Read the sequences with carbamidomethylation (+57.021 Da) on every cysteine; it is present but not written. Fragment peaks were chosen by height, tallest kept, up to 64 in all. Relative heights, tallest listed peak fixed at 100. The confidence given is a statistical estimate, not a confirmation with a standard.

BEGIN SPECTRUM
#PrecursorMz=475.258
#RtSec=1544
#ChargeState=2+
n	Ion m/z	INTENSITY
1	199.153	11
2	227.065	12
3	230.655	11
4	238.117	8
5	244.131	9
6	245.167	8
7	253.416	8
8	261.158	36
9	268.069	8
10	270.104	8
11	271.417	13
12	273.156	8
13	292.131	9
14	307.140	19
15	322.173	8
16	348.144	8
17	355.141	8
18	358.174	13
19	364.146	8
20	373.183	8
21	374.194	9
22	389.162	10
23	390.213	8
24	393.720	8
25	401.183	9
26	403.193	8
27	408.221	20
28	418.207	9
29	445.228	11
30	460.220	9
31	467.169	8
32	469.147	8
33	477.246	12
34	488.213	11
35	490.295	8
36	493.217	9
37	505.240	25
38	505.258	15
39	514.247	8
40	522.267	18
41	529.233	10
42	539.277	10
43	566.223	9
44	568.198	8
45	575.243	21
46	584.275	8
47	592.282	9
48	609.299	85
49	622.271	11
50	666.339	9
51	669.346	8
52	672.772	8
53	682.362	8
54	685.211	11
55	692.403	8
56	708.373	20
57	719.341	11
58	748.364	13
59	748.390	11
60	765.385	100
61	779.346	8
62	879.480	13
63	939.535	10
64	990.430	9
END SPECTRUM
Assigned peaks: 261.158 -> y2 +NK; 408.221 -> y3 +F; 522.267 -> y4 +N; 609.299 -> y5 +S; 708.373 -> y6 +V; 765.385 -> y7 +G; 244.131 -> y2-NH3; 390.213 -> y3-H2O; 505.240 -> y4-NH3; 592.282 -> y5-NH3; 748.364 -> y7-NH3; 374.194 -> y7-H2O++; 358.174 -> internal-GVSN
Top candidate: AIGVSNFNK (secure, 99%)
Elemental formula: C42H68N12O13
Intensity explained: 43%
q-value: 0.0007
Neutral mass: 948.501 Da
Residues the ladder does not order: A1-I2, N8-K9

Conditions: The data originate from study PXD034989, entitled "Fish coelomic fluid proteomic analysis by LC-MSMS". Digest: trypsin. Analysis was carried out on timsTOF Pro.